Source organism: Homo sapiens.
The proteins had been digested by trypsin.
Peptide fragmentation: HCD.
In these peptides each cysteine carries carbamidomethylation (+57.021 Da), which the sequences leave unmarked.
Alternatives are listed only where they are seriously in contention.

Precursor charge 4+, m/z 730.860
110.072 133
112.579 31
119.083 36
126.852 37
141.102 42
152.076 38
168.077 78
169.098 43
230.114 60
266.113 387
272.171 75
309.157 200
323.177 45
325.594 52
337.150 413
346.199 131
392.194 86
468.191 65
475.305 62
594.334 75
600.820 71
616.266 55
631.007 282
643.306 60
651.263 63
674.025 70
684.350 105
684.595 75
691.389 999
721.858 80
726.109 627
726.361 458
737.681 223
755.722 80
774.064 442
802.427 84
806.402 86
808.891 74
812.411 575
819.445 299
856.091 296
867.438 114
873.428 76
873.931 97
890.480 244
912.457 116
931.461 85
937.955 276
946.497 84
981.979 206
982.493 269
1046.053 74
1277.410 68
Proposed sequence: QGPAMDGTAAEPRPGAGSLQ[Deamidated]HAQPPPQPR (confidence 40%); alternatively Q[Deamidated]GPAMDGTAAEPRPGAGSLQHAQPPPQPR (confidence 30%); alternatively QGPAMDGTAAEPRPGAGSLQHAQPPPQPR at M+1 (confidence 20%)
Observed mass: 2919.411 Da
Fragment matches (best match):
y2 +PR: 272.171
y5 +PPQ: 594.334
y6 +P: 691.389
y6++: 346.199
y7 +Q: 819.445
y8 +A: 890.480
y18++: 946.497
y27+++: 912.457
y28+++ +G: 931.461
y7-NH3: 802.427
b2-H2O: 168.077
b3-NH3: 266.113
b4-NH3: 337.150
b5-NH3: 468.191
p-H2O++++: 726.361
int. PA-CO: 141.102
int. PA: 169.098
int. GTA: 230.114
imm(H): 110.072